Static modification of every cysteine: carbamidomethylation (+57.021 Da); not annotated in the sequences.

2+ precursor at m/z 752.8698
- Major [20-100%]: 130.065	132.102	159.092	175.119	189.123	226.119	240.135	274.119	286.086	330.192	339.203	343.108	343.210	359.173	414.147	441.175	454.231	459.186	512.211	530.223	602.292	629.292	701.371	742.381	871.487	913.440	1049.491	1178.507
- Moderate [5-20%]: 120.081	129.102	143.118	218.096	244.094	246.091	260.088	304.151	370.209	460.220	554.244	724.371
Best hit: SGDAGAAVLSSWVDGL
Confidence: confident, 99%
Runners-up: none close
Modifications: none | Elemental formula: C65H101N17O24 | Calculated mass: 1503.7205 Da | Precursor error: +3.0 ppm | Bonds covered: 8 of 15 | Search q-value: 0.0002 | Organism: Mycobacterium tuberculosis | Precursor neutral mass: 1503.725 Da | Order taken from the database: S1-D3, A4-A6, S10-V13
Annotated peaks:
m/z 132.102: y1
m/z 189.123: y2
m/z 304.151: y3
m/z 260.088: b3
m/z 459.186: b6
m/z 530.223: b7
m/z 629.292: b8
m/z 742.381: b9
m/z 441.175: b6-H2O
m/z 512.211: b7-H2O
m/z 724.371: b9-H2O
m/z 244.094: int(GDA)
m/z 460.220: int(SSWV)
m/z 159.092: imm W

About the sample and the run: Biological source: Mycobacterium tuberculosis H37Rv. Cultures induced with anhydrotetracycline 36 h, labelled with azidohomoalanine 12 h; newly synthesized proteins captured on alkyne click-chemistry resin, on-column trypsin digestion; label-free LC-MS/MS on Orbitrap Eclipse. Digestion of the proteins employed trypsin. Mass spectrometer used: Orbitrap Eclipse.